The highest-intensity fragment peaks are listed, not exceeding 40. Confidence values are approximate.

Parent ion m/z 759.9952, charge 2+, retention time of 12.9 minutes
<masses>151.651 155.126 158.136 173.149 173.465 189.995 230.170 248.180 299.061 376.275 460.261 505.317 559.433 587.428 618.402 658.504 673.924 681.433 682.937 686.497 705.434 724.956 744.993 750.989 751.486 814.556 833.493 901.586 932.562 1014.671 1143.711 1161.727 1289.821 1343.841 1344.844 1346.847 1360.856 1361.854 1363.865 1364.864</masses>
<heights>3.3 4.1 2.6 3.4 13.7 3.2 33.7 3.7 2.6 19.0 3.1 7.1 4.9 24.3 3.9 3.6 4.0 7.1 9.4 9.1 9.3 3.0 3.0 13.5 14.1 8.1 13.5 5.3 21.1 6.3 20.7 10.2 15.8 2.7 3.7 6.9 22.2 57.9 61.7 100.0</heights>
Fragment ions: 376.28 -> y(1) +K[+229.1629], 505.32 -> y(2) +E, 618.40 -> y(3) +L, 705.43 -> y(4) +S, 833.49 -> y(5) +Q, 932.56 -> y(6) +V, 587.43 -> b(1) +[+229.1629]-K[+229.1629], 686.50 -> b(2) +V, 814.56 -> b(3) +Q, 901.59 -> b(4) +S, 1014.67 -> b(5) +L, 1143.71 -> b(6) +E, 559.43 -> a(1), 658.50 -> a(2), 750.99 -> prec-H2O²⁺, 751.49 -> prec-NH3²⁺, 230.17 -> tag ion
Sequences that fit:
1) [+229.1629]-K[+229.1629]VQSLEK[+229.1629] | 0.99
Molecular formula: C60[13C]12H126N13[15N]3O18 | Monoisotopic mass: 1517.9750 Da | Precursor mass error: +0.6 ppm | Protein: 40S ribosomal protein S20-like protein (CTHT_0020000, G0S379)

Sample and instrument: Origin (species): Thermochaetoides thermophila. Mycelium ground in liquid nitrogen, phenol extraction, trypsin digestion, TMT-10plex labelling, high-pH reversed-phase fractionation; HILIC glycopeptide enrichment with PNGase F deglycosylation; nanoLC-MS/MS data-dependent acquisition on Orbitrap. The sample: strain: CGMCC 3.17990; material: mycelium; medium: CCM medium; time: 3 days growth; temperature: 30, 50 and 55 °C mixed in one TMT set; fraction: 15. The digestion used trypsin. MS instrument: Q Exactive Plus | fragmentation: HCD.